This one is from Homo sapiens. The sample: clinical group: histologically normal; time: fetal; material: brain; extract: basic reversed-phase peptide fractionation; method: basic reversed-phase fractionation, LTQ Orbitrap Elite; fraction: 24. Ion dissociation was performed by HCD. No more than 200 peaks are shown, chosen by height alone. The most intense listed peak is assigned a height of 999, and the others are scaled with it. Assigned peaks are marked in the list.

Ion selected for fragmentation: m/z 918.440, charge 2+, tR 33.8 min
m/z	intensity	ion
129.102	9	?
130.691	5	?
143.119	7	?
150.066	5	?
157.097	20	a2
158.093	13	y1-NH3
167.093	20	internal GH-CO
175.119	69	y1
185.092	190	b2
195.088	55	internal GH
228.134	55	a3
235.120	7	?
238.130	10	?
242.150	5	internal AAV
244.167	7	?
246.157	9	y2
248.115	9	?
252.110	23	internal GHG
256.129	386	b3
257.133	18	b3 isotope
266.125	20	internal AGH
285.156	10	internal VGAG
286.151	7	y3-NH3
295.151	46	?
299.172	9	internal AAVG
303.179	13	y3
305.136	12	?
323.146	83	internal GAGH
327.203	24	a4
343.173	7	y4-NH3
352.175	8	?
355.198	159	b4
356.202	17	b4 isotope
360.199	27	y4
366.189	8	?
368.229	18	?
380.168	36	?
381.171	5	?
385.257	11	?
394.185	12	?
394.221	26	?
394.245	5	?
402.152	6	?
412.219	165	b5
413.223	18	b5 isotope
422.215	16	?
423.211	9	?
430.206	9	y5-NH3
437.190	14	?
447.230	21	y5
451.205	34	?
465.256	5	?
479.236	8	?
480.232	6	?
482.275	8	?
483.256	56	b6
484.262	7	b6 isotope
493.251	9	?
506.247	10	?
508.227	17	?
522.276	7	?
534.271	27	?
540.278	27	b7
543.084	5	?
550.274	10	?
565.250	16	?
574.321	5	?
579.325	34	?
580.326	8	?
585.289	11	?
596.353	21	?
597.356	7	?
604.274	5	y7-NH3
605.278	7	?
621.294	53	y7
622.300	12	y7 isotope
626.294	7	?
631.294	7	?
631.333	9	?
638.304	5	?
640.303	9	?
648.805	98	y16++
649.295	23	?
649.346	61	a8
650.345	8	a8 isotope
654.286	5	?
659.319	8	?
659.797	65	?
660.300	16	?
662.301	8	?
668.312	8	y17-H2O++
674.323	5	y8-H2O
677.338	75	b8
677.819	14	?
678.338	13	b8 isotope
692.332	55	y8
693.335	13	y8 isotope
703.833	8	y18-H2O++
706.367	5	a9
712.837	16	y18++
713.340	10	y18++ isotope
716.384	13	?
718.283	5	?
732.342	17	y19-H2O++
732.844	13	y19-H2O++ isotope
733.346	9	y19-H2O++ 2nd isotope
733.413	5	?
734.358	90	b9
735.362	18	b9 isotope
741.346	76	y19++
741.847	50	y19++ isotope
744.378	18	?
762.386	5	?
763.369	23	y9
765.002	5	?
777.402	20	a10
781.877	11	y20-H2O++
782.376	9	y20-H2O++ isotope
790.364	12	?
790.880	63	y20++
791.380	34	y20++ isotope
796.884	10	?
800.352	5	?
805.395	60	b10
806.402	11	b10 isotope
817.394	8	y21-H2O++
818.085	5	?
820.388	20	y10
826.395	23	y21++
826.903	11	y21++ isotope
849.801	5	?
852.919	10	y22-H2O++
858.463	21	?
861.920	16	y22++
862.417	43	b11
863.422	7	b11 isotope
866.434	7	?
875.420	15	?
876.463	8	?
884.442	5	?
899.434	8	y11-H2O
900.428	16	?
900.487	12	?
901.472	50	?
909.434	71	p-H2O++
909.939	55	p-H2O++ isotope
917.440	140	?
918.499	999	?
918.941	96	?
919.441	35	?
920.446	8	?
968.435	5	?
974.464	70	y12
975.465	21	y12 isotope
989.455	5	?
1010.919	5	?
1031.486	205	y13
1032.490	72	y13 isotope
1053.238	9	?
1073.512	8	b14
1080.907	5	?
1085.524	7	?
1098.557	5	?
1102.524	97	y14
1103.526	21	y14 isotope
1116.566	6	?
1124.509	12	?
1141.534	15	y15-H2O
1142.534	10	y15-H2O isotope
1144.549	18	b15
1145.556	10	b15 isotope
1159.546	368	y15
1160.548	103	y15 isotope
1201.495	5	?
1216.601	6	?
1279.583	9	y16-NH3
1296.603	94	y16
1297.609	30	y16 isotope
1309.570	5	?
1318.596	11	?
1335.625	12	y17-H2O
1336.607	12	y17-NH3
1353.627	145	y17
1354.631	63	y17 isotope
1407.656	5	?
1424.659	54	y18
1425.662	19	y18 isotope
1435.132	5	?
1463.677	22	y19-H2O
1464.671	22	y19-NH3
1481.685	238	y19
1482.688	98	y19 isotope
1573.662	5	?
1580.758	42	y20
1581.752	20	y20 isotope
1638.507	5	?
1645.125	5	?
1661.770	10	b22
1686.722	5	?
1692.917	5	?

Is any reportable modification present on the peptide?
Yes. Mods: acetylation on the N-terminus.

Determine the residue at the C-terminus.
It is arginine (R).

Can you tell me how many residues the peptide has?
23 residues long.

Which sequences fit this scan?
[+42.0106]-AAAVGAGHGAGGPGAASSSGGAR, 0.99

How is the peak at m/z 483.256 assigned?
mz=483.256; ion=b6; description=the first 6 residues (AAAVGA), charge 1+

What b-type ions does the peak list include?
b2, b3, b4, b5, b6, b7, b8, b9, b10, b11, b14, b15 and b22.

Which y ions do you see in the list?
y1, y2, y3, y4, y5, y7, y8, y9, y10, y12, y13, y14, y15, y16, y17, y18, y19, y20, y21 and y22.

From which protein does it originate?
Solute carrier family 35 member E1 (SLC35E1, Q96K37), residues 3 to 25.